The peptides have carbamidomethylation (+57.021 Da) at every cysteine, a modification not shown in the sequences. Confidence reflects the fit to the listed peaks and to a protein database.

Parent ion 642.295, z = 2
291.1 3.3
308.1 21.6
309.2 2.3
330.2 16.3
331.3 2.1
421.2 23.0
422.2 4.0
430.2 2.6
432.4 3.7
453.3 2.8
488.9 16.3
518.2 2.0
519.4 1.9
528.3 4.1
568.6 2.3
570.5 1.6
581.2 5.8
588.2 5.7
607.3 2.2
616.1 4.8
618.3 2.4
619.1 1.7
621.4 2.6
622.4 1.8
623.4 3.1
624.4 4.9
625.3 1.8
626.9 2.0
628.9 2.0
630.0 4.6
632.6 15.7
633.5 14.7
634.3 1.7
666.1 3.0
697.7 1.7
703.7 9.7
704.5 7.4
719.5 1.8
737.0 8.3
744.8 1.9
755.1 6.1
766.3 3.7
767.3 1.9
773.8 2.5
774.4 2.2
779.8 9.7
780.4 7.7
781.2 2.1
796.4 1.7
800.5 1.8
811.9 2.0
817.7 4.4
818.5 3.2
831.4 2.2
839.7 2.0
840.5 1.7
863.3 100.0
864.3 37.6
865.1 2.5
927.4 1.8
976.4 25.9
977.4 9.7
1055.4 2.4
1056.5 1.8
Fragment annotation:
- y3 +YDR, 453.3
- y4 +Q, 581.2
- y6 +GQ, 766.3
- y7 +P, 863.3
- y8 +L, 976.4
- y8++, 488.9
- b2 +FC, 308.1
- b3 +L, 421.2
- b7, 831.4
- b3 M+1, 422.2
- y6 M+1, 767.3
- y7 M+1, 864.3
ID: FCLPGQQYDR (prob. 99%)
PTMs: only the fixed ones
Monoisotopic mass: 1282.5765 Da
Share of listed intensity explained: 53%
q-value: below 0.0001
Observed mass: 1282.575 Da

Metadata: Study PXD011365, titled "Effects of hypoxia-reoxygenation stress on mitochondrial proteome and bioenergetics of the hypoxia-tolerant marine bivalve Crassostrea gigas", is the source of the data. organism=Magallana gigas. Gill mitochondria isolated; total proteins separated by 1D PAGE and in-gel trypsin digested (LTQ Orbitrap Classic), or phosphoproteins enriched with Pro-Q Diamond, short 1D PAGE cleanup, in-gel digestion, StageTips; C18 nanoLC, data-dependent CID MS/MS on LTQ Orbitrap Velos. Sample conditions: material: gill mitochondria; extract: phosphoprotein-enriched mitochondrial proteins. Peptides were produced with trypsin as the protease. Fragment tolerance: 0.5 m/z.